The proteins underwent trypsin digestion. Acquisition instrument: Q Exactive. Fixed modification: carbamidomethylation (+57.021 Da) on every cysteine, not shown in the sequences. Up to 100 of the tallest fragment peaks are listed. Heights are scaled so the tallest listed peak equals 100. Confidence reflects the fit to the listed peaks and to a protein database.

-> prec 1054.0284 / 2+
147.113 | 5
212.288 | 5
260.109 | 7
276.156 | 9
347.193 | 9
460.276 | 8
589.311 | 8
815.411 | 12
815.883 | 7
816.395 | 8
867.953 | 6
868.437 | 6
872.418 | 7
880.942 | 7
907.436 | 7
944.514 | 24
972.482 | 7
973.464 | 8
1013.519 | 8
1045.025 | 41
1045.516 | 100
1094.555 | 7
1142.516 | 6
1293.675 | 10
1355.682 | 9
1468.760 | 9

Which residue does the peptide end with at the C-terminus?
Lysine, symbol K.

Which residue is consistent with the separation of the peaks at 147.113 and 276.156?
Difference 129.043, in line with glutamate (E) (residue mass 129.043).

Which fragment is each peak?
147.113 = y(1)+; 260.109 = b(2)+; 276.156 = y(2)+; 347.193 = y(3)+; 460.276 = y(4)+; 589.311 = y(5)+; 815.411 = y(7)+; 815.883 = b(14)-NH3++; 867.953 = y(15)++; 872.418 = b(15)-NH3++; 880.942 = b(15)++; 907.436 = b(16)-H2O++; 1013.519 = y(9)+; 1045.025 = prec-H2O++; 1045.516 = prec-NH3++; 1094.555 = b(9)+; 1355.682 = y(12)+; 1468.760 = y(13)+

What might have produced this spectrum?
QMLHEIGREPTPEELAEK
Conf.: 99%
Not ruled out: nothing close